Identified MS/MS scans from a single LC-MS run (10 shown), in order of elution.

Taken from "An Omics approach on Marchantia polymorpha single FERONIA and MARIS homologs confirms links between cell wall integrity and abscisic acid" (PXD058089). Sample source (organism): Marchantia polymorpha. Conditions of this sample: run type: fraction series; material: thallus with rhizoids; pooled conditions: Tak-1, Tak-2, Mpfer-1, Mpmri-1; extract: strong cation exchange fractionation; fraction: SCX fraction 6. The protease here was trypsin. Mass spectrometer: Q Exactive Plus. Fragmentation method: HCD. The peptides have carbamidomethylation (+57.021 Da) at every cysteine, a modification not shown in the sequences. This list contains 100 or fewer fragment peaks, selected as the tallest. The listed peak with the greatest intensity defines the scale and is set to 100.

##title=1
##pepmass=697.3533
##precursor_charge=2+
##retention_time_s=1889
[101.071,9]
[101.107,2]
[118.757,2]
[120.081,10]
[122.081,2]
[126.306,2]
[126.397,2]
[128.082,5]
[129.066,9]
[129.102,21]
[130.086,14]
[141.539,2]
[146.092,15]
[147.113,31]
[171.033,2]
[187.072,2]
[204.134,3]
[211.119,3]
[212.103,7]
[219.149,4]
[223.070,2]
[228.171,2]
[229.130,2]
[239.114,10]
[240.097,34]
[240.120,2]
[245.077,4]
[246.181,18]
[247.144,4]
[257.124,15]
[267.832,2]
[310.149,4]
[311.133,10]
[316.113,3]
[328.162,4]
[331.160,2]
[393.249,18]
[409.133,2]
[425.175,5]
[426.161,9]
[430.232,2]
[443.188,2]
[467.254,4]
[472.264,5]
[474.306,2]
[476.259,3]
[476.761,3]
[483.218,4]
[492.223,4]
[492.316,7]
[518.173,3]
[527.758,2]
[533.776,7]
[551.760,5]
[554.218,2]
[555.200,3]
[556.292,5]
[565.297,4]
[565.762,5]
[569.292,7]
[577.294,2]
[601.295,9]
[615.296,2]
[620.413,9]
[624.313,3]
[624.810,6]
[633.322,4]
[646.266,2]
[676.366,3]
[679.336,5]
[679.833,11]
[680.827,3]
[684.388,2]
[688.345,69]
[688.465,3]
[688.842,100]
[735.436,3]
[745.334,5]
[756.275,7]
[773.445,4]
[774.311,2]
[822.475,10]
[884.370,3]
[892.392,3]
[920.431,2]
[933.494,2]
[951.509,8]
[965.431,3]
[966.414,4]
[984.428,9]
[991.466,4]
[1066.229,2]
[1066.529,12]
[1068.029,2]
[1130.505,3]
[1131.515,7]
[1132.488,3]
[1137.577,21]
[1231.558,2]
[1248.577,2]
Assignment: QQADESDKVFVK - near certain
Calculated mass: 1392.6885 Da
Order not shown by the fragments: none
Identified fragments: 688.842 is prec-NH3^2, 688.345 is prec-H2O^2, 240.097 is b2-NH3, 147.113 is y1, 1137.577 is y10, 129.102 is y1-H2O, 246.181 is y2, 393.249 is y3, 257.124 is b2, 130.086 is y1-NH3, 1066.529 is y9, 120.081 is immonium F, 822.475 is y7, 239.114 is b2-H2O, 311.133 is b3-NH3, 101.071 is a1, 984.428 is b9-NH3, 620.413 is y5, 426.161 is b4-NH3, 951.509 is y8, 569.292 is y10^2, 756.275 is b7-H2O, 533.776 is y9^2, 492.316 is y4, 624.810 is y11-NH3^2, 425.175 is b4-H2O, 565.762 is b10-H2O^2, 247.144 is internal-VF, 633.322 is y11^2, 219.149 is internal-VF-CO, 245.077 is internal-DE, 467.254 is y8-H2O^2, 310.149 is b3-H2O, 492.223 is b9-H2O^2, 328.162 is b3, 735.436 is y6, 316.113 is internal-ADE, 476.761 is y8^2 isotope, 476.259 is y8^2, 555.200 is b5-NH3, 1130.505 is b10-H2O, 624.313 is y11-H2O^2, 884.370 is b8-H2O, 615.296 is b11-H2O^2, 430.232 is internal-SDKV, 101.107 is immonium K, 228.171 is y2-H2O, 229.130 is a2, 474.306 is y4-H2O, 554.218 is b5-H2O, 443.188 is b4, 187.072 is internal-AD, 331.160 is internal-SDK, 933.494 is y8-H2O

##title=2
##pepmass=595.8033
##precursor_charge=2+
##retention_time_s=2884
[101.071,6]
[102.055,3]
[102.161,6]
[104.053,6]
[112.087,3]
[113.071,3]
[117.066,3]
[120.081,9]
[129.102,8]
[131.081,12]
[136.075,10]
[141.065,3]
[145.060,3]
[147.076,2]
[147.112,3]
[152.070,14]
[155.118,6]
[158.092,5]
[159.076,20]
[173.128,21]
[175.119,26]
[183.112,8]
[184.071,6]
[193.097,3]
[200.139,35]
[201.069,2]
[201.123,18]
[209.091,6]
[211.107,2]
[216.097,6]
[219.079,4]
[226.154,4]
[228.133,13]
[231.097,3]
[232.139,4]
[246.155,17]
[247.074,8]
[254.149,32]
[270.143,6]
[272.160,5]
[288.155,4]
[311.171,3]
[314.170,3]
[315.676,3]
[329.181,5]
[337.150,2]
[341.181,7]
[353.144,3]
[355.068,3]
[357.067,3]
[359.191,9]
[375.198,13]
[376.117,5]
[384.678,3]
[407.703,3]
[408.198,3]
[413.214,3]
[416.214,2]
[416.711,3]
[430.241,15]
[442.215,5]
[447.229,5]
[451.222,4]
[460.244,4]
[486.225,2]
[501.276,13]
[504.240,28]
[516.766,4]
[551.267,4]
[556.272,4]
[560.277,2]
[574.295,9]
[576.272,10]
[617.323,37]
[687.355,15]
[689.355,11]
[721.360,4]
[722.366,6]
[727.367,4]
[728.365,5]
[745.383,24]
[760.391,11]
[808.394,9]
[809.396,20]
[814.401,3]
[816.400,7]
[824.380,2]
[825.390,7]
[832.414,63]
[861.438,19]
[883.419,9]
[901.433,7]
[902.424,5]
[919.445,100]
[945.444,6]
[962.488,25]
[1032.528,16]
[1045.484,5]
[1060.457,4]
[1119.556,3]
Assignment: ASLSSQLEEAR - near certain
Calculated mass: 1189.5939 Da
Order not shown by the fragments: none
Identified fragments: 919.445 is y8, 832.414 is y7, 617.323 is y5, 254.149 is b3-H2O, 504.240 is y4, 175.119 is y1, 745.383 is y6, 173.128 is internal-SL-CO, 159.076 is b2, 201.123 is internal-SL, 246.155 is y2, 1032.528 is y9, 375.198 is y3, 131.081 is a2, 359.191 is b4, 183.112 is internal-SL-H2O, 901.433 is y8-H2O, 816.400 is b8, 341.181 is b4-H2O, 101.071 is immonium Q, 945.444 is b9, 270.143 is internal-SLS-H2O, 216.097 is internal-SQ, 272.160 is b3, 158.092 is y1-NH3, 902.424 is y8-NH3, 329.181 is internal-SQL, 727.367 is y6-H2O, 288.155 is internal-SLS, 451.222 is y8-H2O^2, 556.272 is b6-H2O, 516.766 is y9^2, 112.087 is immonium R-NH3, 311.171 is internal-SQL-H2O, 408.198 is y7-NH3^2, 141.065 is b2-H2O, 102.055 is immonium E, 814.401 is y7-H2O, 416.711 is y7^2, 407.703 is y7-H2O^2, 1119.556 is y10, 416.214 is internal-LSSQ, 486.225 is y4-H2O
Probable second peptide in the scan: MDEEWAPASR, charge 2, m/z 596.26; its peaks: 247.074 is b2, 376.117 is b3, 430.241 is y4, 501.276 is y5, 687.355 is y6

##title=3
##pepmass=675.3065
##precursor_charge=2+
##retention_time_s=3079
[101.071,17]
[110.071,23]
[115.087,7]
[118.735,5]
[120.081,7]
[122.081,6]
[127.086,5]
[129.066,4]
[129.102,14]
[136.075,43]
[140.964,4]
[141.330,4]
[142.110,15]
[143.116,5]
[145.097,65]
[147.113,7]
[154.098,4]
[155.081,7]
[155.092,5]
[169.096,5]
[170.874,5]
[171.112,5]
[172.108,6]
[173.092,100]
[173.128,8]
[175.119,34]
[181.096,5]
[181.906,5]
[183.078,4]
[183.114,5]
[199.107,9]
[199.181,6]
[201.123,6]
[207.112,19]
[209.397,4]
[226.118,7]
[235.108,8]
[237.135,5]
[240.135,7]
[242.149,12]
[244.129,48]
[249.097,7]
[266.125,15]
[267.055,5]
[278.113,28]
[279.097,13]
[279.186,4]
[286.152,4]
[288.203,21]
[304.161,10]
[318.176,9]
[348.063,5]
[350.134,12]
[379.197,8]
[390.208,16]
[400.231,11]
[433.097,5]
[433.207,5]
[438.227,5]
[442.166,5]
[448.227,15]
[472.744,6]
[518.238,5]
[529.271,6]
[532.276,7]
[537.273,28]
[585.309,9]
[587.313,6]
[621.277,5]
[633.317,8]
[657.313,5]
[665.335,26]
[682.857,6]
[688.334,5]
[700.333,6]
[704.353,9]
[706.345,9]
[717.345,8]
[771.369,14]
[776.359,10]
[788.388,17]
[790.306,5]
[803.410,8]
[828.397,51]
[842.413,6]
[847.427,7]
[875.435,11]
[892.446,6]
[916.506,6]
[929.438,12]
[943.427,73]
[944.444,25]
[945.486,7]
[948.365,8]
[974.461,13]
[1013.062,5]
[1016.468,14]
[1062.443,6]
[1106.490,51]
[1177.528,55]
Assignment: TAAYDYQFSQR - near certain
Calculated mass: 1348.6048 Da
Order not shown by the fragments: T1-A2, S9-Q10
Identified fragments: 173.092 is b2, 943.427 is y7, 145.097 is a2, 1177.528 is y9, 1106.490 is y8, 828.397 is y6, 244.129 is b3, 136.075 is immonium Y, 175.119 is y1, 537.273 is y4, 665.335 is y5, 207.112 is internal-AY-CO, 101.071 is immonium Q, 390.208 is y3, 279.097 is internal-YD, 350.134 is internal-AYD, 235.108 is internal-AY, 155.081 is b2-H2O, 226.118 is b3-H2O, 120.081 is immonium F, 286.152 is y2-NH3
Probable second peptide in the scan: VHTEPAAVSLSSAADNAPQR, charge 3, m/z 674.34; its peaks: 237.135 is b2, 400.231 is y3, 585.309 is y5, 700.333 is y6, 771.369 is y7, 842.413 is y8, 892.446 is b9, 929.438 is y9, 1016.468 is y10

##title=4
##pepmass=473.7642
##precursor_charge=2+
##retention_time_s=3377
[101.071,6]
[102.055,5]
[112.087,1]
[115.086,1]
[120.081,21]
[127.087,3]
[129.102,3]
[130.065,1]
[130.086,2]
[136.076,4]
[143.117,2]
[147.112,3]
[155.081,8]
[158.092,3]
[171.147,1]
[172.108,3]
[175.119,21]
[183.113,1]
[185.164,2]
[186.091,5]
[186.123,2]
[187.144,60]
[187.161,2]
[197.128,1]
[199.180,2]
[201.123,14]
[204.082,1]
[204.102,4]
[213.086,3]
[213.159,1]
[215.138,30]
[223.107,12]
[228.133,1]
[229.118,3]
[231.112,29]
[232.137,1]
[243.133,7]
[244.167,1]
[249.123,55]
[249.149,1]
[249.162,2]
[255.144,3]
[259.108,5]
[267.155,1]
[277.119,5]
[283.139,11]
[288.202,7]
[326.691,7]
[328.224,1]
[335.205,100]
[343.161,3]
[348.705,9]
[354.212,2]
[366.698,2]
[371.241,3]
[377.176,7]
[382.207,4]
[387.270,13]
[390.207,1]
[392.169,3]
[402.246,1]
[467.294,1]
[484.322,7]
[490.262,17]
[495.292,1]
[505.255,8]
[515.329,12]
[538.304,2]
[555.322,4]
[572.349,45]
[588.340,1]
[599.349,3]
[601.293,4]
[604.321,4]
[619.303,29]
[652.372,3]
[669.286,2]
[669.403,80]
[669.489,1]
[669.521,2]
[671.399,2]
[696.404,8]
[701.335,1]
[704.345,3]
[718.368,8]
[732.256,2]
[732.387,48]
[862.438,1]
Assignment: TLIELSDR - very likely
Calculated mass: 945.5131 Da
Source protein: Uncharacterized protein (Mp_6g12820, A0AAF6BRE8)
Species: Marchantia polymorpha
Order not shown by the fragments: T1-L2, S6-D7
Identified fragments: 187.144 is a2, 732.387 is y6, 215.138 is b2, 619.303 is y5, 175.119 is y1, 490.262 is y4, 377.176 is y3, 102.055 is immonium E, 601.293 is y5-H2O, 158.092 is y1-NH3, 366.698 is y6^2, 197.128 is b2-H2O, 112.087 is immonium R-NH3, 328.224 is b3
Probable second peptide in the scan: EFPGQVLR, charge 2, m/z 473.26; its peaks: 277.119 is b2, 288.202 is y2, 387.270 is y3, 515.329 is y4, 572.349 is y5, 669.403 is y6

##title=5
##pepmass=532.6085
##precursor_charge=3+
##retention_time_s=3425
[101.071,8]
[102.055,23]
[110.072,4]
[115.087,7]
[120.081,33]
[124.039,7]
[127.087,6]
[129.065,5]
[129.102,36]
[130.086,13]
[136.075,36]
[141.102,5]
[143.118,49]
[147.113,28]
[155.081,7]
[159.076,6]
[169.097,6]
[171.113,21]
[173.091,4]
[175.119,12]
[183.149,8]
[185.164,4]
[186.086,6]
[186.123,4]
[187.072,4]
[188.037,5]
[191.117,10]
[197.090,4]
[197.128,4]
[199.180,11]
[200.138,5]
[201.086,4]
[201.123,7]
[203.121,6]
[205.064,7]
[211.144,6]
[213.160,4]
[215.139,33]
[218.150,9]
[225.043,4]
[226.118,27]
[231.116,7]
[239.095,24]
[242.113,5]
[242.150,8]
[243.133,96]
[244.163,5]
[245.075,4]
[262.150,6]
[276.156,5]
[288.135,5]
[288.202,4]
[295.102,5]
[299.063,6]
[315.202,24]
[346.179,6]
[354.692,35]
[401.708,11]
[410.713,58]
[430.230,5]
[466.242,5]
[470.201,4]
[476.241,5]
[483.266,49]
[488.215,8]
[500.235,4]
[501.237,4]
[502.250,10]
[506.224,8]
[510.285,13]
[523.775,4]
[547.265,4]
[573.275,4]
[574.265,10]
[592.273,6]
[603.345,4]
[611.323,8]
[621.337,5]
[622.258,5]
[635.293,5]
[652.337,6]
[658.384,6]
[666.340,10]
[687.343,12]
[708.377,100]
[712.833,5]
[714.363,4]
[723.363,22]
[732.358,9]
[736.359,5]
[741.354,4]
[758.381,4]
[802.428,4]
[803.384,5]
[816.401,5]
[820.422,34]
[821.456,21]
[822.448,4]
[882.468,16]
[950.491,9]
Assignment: FGTQTGLAPGSTYPAK - very likely
Calculated mass: 1594.7991 Da
Order not shown by the fragments: F1-G6, L7-A8, S11-Y13
Identified fragments: 410.713 is y8^2, 129.102 is y1-H2O, 136.075 is immonium Y, 820.422 is y8, 120.081 is immonium F, 147.113 is y1, 226.118 is internal-APG, 315.202 is y3, 723.363 is y7, 130.086 is y1-NH3, 687.343 is b7-H2O, 401.708 is y8-H2O^2, 574.265 is b6-H2O, 666.340 is y6, 218.150 is y2, 101.071 is immonium Q, 242.150 is internal-GLA, 506.224 is internal-PGSTY, 201.123 is y2-NH3, 592.273 is b6, 288.135 is b3-H2O, 200.138 is y2-H2O, 242.113 is internal-PGS, 803.384 is y8-NH3, 758.381 is b8-H2O

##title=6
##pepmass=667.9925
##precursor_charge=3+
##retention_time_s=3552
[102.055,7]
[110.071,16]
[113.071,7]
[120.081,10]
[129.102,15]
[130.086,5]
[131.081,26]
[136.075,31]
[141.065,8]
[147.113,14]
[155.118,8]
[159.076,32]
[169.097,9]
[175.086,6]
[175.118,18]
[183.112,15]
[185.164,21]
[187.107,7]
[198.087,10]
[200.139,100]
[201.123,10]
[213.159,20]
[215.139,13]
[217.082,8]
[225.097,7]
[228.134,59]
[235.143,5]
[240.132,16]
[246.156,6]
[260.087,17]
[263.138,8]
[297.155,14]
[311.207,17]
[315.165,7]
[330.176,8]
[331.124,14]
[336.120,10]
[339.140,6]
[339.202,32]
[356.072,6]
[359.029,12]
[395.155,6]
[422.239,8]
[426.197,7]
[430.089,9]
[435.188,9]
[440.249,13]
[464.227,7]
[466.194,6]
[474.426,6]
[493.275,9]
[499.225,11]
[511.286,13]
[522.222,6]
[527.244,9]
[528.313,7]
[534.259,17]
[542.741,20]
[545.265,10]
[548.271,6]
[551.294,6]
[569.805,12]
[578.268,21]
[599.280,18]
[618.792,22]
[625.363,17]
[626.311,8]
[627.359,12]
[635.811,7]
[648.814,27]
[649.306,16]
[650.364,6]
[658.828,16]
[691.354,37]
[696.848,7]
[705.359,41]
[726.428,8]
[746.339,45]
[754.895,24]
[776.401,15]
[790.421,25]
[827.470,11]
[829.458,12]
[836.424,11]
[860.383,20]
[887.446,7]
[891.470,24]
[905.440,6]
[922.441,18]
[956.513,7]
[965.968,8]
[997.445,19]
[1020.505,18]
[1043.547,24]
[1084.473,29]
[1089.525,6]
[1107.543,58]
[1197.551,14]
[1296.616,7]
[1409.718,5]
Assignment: ASGDYVIVISHNPDNGTSR - near certain
Calculated mass: 2000.9552 Da
Source protein: Uncharacterized protein (AXG93_3756s1000, A0A176VFB3)
Species: Marchantia polymorpha
Order not shown by the fragments: G3-D4, P13-D14, N15-S18
Identified fragments: 746.339 is y7, 705.359 is y13^2, 159.076 is b2, 136.075 is immonium Y, 1084.473 is y10, 648.814 is y12^2, 131.081 is a2, 754.895 is y14^2, 860.383 is y8, 542.741 is y10^2, 997.445 is y9, 922.441 is y17^2, 599.280 is y11^2, 175.118 is y1, 534.259 is y5, 260.087 is internal-SGD, 110.071 is immonium H, 331.124 is b4, 1197.551 is y11, 499.225 is y9^2, 836.424 is y15^2, 336.120 is internal-GDY, 198.087 is b3-H2O, 435.188 is internal-GDYV, 965.968 is y18^2, 141.065 is b2-H2O, 696.848 is y13-NH3^2, 1296.616 is y12, 339.140 is internal-SHN, 1409.718 is y13

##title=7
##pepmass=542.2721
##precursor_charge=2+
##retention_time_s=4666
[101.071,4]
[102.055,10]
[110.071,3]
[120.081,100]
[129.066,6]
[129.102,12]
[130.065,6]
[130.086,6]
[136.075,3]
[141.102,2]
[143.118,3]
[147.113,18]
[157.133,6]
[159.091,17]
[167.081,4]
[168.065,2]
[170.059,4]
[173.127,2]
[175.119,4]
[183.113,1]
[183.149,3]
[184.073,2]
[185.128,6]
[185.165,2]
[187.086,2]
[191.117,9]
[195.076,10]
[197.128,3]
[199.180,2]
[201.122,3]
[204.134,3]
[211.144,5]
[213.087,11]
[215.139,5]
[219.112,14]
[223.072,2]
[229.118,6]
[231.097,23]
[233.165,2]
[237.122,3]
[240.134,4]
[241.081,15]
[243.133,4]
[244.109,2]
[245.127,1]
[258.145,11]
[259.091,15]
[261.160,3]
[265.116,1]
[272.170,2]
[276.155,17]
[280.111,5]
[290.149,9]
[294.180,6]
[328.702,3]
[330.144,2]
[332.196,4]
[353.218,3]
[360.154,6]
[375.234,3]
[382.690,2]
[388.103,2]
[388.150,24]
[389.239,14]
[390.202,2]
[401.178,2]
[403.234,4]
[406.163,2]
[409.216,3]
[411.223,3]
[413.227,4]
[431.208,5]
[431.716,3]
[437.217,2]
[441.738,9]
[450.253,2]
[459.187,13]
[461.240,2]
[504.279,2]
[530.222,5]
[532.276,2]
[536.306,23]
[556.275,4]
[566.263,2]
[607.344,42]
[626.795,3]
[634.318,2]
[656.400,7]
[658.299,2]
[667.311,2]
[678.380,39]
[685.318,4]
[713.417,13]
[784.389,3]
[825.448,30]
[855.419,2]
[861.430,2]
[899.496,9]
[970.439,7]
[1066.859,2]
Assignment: EEFAAFLEK - near certain
Calculated mass: 1082.5284 Da
Order not shown by the fragments: none
Identified fragments: 120.081 is immonium F, 607.344 is y5, 678.380 is y6, 825.448 is y7, 388.150 is b3-H2O, 536.306 is y4, 231.097 is a2, 147.113 is y1, 276.155 is y2, 241.081 is b2-H2O, 259.091 is b2, 389.239 is y3, 219.112 is internal-FA, 459.187 is b4-H2O, 129.102 is y1-H2O, 258.145 is y2-H2O, 102.055 is a1, 290.149 is internal-FAA, 191.117 is internal-FA-CO, 130.086 is y1-NH3, 530.222 is b5-H2O, 215.139 is internal-LE-CO, 332.196 is internal-AFL, 413.227 is y7^2, 243.133 is internal-LE, 403.234 is internal-AAFL, 261.160 is internal-FL, 437.217 is internal-FAAF, 233.165 is internal-FL-CO, 390.202 is internal-FLE, 461.240 is internal-AFLE, 406.163 is b3

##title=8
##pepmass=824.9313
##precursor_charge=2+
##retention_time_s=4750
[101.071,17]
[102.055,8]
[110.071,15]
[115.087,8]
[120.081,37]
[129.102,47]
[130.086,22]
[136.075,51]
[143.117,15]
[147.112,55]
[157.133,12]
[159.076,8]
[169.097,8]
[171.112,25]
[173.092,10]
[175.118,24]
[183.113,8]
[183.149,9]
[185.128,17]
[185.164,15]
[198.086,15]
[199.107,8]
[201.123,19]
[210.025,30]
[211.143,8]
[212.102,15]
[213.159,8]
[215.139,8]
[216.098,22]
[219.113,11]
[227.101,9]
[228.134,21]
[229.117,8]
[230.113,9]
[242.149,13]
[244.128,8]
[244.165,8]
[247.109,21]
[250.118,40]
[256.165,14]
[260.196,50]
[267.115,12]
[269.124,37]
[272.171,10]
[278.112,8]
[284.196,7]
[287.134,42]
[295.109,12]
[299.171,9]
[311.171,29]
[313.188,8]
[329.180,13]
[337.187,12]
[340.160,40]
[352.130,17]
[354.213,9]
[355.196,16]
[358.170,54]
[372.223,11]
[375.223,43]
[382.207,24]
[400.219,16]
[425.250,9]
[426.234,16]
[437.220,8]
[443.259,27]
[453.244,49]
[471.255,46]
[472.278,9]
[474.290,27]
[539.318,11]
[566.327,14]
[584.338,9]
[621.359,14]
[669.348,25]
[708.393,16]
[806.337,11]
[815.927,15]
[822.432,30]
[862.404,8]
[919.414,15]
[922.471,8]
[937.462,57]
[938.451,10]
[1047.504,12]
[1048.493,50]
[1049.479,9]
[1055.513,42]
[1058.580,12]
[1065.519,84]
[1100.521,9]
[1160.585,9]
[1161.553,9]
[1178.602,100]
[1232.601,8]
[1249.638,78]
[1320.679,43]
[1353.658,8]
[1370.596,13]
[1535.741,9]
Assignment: IGGTAALQDNSFVDLK - near certain
Calculated mass: 1647.8468 Da
Source protein: Leucine-rich repeat-containing N-terminal plant-type domain-containing protein (AXG93_3235s1060, A0A176WNX8)
Species: Marchantia polymorpha
Order not shown by the fragments: I1-G2
Identified fragments: 1178.602 is y10, 1065.519 is y9, 1249.638 is y11, 937.462 is y8, 147.112 is y1, 260.196 is y2, 1048.493 is y9-NH3, 453.244 is b6-H2O, 129.102 is y1-H2O, 471.255 is b6, 1320.679 is y12, 375.223 is y3, 287.134 is internal-GGTA, 120.081 is immonium F, 822.432 is y7, 311.171 is b4-H2O, 474.290 is y4, 443.259 is a6, 171.112 is b2, 382.207 is b5-H2O, 130.086 is y1-NH3, 216.098 is internal-GGT, 228.134 is b3, 201.123 is internal-DL-CO, 185.128 is internal-AL, 101.071 is immonium Q, 708.393 is y6, 400.219 is b5, 815.927 is prec-H2O^2, 143.117 is a2, 198.086 is internal-GGT-H2O, 212.102 is internal-GTA-H2O, 621.359 is y5, 566.327 is b7-H2O, 256.165 is internal-AAL, 329.180 is b4, 242.149 is internal-LQ, 157.133 is internal-AL-CO, 1047.504 is y9-H2O, 372.223 is a5, 173.092 is internal-TA, 584.338 is b7, 230.113 is internal-GTA, 1160.585 is y10-H2O, 1232.601 is y11-NH3, 313.188 is internal-ALQ, 244.128 is internal-TAA, 229.117 is internal-DL, 159.076 is internal-GT

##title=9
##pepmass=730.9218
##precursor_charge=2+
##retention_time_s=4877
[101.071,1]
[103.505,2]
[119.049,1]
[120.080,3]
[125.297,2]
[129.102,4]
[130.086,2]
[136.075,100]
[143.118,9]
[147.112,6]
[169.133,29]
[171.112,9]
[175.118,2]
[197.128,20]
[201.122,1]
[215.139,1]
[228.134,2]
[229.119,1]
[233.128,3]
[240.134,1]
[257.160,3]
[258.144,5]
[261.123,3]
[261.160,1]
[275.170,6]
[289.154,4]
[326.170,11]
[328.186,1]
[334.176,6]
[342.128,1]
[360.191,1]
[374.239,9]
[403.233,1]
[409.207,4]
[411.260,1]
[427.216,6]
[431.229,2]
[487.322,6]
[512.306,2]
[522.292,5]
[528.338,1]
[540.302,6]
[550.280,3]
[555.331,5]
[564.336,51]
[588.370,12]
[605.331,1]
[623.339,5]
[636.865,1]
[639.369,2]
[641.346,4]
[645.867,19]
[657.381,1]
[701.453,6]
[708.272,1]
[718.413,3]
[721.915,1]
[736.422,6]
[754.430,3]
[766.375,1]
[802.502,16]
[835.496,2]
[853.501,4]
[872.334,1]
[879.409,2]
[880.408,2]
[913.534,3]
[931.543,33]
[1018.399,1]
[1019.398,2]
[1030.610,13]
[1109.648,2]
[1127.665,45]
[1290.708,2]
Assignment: GLYPVETITIVQK - near certain
Calculated mass: 1459.8286 Da
Order not shown by the fragments: G1-L2
Identified fragments: 136.075 is immonium Y, 564.336 is y10^2, 1127.665 is y10, 931.543 is y8, 169.133 is internal-PV-CO, 197.128 is internal-PV, 645.867 is y11^2, 802.502 is y7, 1030.610 is y9, 588.370 is y5, 326.170 is internal-PVE, 143.118 is a2, 374.239 is y3, 171.112 is b2, 275.170 is y2, 427.216 is internal-PVET, 334.176 is b3, 540.302 is internal-PVETI, 701.453 is y6, 147.112 is y1, 487.322 is y4, 555.331 is y10-H2O^2, 258.144 is y2-NH3, 641.346 is internal-PVETIT, 129.102 is y1-H2O, 261.123 is internal-YP, 257.160 is y2-H2O, 913.534 is y8-H2O, 233.128 is internal-YP-CO, 130.086 is y1-NH3, 1109.648 is y10-H2O, 431.229 is b4, 228.134 is internal-VQ, 360.191 is internal-YPV, 215.139 is internal-TI, 101.071 is immonium Q, 229.119 is internal-VE, 721.915 is prec-H2O^2, 403.233 is a4, 636.865 is y11-H2O^2, 201.122 is internal-VE-CO

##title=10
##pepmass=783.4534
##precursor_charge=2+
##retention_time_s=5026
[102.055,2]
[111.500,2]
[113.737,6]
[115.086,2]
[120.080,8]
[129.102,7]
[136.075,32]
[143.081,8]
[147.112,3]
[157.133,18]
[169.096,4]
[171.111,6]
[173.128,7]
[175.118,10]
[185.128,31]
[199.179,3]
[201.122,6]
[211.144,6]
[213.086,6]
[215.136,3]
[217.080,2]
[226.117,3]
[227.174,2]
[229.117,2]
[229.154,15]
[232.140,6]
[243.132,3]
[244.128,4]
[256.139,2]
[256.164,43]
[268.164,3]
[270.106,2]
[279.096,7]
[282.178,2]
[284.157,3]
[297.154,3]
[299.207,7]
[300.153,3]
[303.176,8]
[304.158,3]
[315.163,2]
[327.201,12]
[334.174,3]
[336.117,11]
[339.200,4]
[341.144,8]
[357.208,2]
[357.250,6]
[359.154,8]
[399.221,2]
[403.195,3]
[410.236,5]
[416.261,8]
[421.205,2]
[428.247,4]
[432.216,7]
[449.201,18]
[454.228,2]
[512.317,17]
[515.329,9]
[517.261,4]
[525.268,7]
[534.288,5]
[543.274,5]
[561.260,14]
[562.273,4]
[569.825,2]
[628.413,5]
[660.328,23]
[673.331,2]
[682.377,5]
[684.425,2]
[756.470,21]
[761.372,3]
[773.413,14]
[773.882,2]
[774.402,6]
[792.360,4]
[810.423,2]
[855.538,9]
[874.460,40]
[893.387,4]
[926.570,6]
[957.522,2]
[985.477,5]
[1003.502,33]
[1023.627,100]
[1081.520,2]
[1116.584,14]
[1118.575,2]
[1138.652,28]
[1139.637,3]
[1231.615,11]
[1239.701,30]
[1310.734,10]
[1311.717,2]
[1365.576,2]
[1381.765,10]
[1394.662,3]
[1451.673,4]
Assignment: ALAATDPAVQIVLAGR - near certain
Calculated mass: 1564.8937 Da
Order not shown by the fragments: A1-L2
Identified fragments: 1023.627 is y10, 256.164 is b3, 185.128 is b2, 1239.701 is y12, 1138.652 is y11, 756.470 is y7, 157.133 is a2, 512.317 is y10^2, 327.201 is b4, 175.118 is y1, 1381.765 is y14, 1310.734 is y13, 515.329 is y5, 855.538 is y8, 303.176 is y3, 359.154 is internal-AATD, 143.081 is internal-AA, 416.261 is y4, 525.268 is b6-H2O, 299.207 is a4, 213.086 is internal-DP, 232.140 is y2, 926.570 is y9, 543.274 is b6, 628.413 is y6, 410.236 is b5-H2O, 428.247 is b5, 244.128 is internal-AAT, 169.096 is internal-PA, 226.117 is internal-AAT-H2O, 268.164 is internal-PAV, 357.208 is internal-LAAT, 569.825 is y11^2, 217.080 is internal-TD, 115.086 is internal-AA-CO
Probable second peptide in the scan: LGYDLETIVEQER, charge 2, m/z 782.90; its peaks: 171.111 is b2, 304.158 is y2, 334.174 is b3, 432.216 is y3, 449.201 is b4, 561.260 is y4, 660.328 is y5, 773.413 is y6, 874.460 is y7, 1003.502 is y8, 1116.584 is y9, 1231.615 is y10